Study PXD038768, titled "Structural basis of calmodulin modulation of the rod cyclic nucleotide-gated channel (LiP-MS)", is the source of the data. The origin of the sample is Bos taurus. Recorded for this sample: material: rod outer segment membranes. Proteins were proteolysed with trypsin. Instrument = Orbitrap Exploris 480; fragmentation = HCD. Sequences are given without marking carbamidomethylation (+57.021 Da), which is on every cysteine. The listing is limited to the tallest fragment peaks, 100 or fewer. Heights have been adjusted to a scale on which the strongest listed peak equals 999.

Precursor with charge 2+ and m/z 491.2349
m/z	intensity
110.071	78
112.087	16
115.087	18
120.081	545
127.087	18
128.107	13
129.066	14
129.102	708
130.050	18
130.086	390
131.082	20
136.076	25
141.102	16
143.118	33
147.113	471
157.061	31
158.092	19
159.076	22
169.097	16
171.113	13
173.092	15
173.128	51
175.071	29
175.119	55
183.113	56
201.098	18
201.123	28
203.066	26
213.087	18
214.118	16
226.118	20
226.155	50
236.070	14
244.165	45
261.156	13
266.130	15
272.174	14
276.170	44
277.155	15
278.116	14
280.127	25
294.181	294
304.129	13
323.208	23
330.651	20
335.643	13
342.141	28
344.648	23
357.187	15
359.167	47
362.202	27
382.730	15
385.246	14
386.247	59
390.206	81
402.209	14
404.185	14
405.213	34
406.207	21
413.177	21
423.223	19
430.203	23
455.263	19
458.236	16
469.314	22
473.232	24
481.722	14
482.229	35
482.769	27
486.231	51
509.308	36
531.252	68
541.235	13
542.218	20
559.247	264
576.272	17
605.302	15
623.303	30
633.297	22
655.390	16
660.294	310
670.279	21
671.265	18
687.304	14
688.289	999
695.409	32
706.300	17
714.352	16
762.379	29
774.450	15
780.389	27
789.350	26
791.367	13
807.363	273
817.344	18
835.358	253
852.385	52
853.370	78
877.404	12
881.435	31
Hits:
1. SDRAEEFK: 99%
Modified residues: none
Chemical formula: C41H64N12O16
Monoisotopic mass: 980.4563 Da
Error: -1.1 ppm
Share of listed intensity explained: 77%
Precursor neutral mass: 980.455 Da
Explained peaks:
688.289: b6
129.102: y1-H2O
120.081: immonium F
147.113: y1
130.086: y1-NH3
660.294: a6
294.181: y2
807.363: a7
559.247: b5
835.358: b7
390.206: y6++
531.252: a5
486.231: RAEE internal
359.167: b3
276.170: y2-H2O
482.229: precursor-H2O++
405.213: y3-H2O
623.303: y5
175.071: a2
762.379: y6-NH3
342.141: b3-NH3
203.066: b2
280.127: b5++
344.648: b6++
430.203: b4
670.279: b6-H2O
413.177: b4-NH3
542.218: b5-NH3
423.223: y3
817.344: b7-H2O
671.265: b6-NH3
112.087: immonium R-NH3
277.155: y2-NH3
357.187: RAE internal
402.209: a4
541.235: b5-H2O
335.643: b6-H2O++
877.404: y7-NH3